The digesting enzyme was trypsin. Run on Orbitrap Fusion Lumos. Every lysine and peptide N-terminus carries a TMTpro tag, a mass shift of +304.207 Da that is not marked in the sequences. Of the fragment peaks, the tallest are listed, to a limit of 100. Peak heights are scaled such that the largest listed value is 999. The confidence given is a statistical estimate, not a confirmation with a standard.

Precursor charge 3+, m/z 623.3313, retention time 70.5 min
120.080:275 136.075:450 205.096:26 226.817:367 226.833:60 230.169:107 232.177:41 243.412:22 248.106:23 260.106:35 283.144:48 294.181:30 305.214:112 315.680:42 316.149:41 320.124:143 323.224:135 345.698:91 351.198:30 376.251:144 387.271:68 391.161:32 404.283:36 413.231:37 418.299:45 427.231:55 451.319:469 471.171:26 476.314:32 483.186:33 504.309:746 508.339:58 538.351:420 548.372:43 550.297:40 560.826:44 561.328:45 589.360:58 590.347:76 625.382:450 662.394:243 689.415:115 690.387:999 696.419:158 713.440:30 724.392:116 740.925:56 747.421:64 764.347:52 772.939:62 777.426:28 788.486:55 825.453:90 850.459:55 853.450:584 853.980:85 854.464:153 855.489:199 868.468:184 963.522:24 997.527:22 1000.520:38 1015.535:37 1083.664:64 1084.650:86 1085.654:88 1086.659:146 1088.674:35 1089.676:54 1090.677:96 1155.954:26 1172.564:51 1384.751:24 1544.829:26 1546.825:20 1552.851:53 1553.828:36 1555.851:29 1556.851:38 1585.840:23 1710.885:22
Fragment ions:
451.319	y1 +K
538.351	y2 +S
625.382	y3 +S
696.419	y4 +A
868.468	y6 +GD
1015.535	y7 +F
376.251	b1 +A
504.309	b2 +Q
690.387	b3 +W
853.450	b4 +Y
1000.520	b5 +F
1172.564	b7 +GD
850.459	y6-H2O
997.527	y7-H2O
476.314	a2
662.394	a3
825.453	a4
205.096	int FG
320.124	int FGD
391.161	int FGDA
483.186	int YFGD
120.080	immonium F
136.075	immonium Y
305.214	tag ion
Proposed peptides:
  AQWYFGDASSK, probability 99%
Modifications: only the fixed ones
Elemental formula: C74[13C]14H128N16[15N]4O24
Calculated monoisotopic mass: 1866.9761 Da
Precursor mass error: -2.2 ppm
Bonds covered: 9 of 10
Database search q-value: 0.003
Observed mass: 1866.972 Da
Termini: one end was not made by the enzyme
Order taken from the database: G6-D7